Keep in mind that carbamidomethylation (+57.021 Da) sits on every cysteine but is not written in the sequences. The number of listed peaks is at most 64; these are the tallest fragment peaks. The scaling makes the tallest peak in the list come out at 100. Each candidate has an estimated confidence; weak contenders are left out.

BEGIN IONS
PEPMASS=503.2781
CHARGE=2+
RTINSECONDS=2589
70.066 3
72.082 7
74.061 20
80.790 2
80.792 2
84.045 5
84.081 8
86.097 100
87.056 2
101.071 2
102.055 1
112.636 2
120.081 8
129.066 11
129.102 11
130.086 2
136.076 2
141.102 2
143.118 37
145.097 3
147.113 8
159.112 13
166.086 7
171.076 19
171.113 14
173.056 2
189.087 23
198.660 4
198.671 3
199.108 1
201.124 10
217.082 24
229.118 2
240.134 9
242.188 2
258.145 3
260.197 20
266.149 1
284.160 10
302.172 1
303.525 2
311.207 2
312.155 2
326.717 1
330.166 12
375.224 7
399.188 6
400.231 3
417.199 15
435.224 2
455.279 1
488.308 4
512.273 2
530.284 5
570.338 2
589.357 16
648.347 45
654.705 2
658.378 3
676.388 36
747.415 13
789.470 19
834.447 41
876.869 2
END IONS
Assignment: TDISTLDLK
ID confidence: 99%
Calculated mass: 1004.5390 Da
Precursor mass error: +2.6 ppm
Intensity explained: 54%
Order taken from the database: T1-D2
Fragment matches:
- 147.113: y_1+
- 260.197: y_2+
- 375.224: y_3+
- 488.308: y_4+
- 589.357: y_5+
- 676.388: y_6+
- 789.470: y_7+
- 217.082: b_2+
- 330.166: b_3+
- 417.199: b_4+
- 129.102: y_1-H2O+
- 130.086: y_1-NH3+
- 242.188: y_2-H2O+
- 658.378: y_6-H2O+
- 312.155: b_3-H2O+
- 399.188: b_4-H2O+
- 74.061: a_1+
- 189.087: a_2+
- 302.172: a_3+
- 201.124: internal-IS
- 229.118: internal-DI
- 84.081: K-NH3 immonium
- 86.097: L/I immonium

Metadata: Derived from Schistosoma mansoni. Experimental condition: material: esophageal fragment; time: adult, 45 days after mouse infection. The proteins were cleaved with trypsin.